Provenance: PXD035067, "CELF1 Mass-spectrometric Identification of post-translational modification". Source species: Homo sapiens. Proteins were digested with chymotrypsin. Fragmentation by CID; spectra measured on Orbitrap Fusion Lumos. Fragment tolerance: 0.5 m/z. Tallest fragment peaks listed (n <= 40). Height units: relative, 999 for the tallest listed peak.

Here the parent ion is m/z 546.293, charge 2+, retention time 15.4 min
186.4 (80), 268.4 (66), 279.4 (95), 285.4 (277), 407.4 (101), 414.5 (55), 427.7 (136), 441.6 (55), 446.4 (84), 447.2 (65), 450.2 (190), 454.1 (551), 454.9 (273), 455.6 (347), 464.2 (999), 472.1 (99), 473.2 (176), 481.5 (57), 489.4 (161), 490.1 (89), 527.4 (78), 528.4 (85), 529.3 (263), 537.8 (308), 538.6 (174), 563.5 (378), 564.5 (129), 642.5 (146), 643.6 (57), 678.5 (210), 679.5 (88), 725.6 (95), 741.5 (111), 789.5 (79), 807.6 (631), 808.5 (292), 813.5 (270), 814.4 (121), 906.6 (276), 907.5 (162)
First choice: NAVEDRKLF
Est. probability: 99%
PTMs: none | Elemental formula: C48H78N14O15 | Share of listed intensity explained: 68% | Bond coverage: 8 of 8 | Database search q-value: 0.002 | Observed mass: 1090.571 Da
Marked peaks:
ion	m/z
b3-NH3	268.4
b3	285.4
y3	407.4
b4	414.5
y7^2	454.1
b8^2	464.2
y8^2	489.4
b5	529.3
precursor-H2O^2	537.8
y4	563.5
y4 13C	564.5
y5	678.5
y5 13C	679.5
y6-H2O	789.5
y6	807.6
y6 13C	808.5
b7	813.5
b7 13C	814.4
y7	906.6
y7 13C	907.5